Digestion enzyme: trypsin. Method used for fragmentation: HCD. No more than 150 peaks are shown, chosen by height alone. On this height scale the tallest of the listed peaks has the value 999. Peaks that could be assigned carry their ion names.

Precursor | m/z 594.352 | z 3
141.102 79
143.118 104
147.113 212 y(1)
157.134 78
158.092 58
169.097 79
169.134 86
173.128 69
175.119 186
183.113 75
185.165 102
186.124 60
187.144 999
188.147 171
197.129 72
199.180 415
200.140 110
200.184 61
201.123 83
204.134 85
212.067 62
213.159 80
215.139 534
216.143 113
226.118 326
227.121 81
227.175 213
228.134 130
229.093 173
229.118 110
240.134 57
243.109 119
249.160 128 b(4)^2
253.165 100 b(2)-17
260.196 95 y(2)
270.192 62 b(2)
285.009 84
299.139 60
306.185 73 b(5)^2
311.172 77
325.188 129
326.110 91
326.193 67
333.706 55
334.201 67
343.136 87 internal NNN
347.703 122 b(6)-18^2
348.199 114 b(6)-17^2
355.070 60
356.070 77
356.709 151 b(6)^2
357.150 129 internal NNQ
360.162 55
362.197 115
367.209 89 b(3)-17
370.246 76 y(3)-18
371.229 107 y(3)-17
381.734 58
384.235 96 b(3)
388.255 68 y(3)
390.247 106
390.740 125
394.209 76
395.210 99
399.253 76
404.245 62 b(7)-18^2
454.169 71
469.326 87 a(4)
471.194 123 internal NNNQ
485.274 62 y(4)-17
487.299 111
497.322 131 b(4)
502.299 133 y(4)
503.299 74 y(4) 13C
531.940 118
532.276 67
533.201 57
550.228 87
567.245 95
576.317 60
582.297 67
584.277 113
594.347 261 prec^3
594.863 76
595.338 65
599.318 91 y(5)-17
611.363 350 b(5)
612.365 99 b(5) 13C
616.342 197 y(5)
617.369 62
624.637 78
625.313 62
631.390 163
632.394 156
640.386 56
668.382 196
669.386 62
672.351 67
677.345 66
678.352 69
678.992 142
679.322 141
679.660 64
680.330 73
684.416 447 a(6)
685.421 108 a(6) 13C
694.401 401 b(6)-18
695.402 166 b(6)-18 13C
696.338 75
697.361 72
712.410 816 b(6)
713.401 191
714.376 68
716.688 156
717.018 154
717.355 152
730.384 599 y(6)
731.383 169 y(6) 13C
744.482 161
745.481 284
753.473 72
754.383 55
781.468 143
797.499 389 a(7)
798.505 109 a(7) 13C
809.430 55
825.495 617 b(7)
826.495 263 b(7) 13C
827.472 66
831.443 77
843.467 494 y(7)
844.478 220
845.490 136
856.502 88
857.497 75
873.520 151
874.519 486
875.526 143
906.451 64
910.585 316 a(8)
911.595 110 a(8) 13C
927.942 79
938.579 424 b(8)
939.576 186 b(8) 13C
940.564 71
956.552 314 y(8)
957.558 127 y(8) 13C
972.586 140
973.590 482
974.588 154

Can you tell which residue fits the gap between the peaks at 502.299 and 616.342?
A residue mass of 114.043, that of asparagine (N), matches the observed gap of 114.043.

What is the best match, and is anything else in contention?
LRNLNTLLLNNNQIK
P(correct): 99%

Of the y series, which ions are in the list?
y1, y2, y3, y4, y5, y6, y7 and y8.

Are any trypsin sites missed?
The peptide has 1, after R2.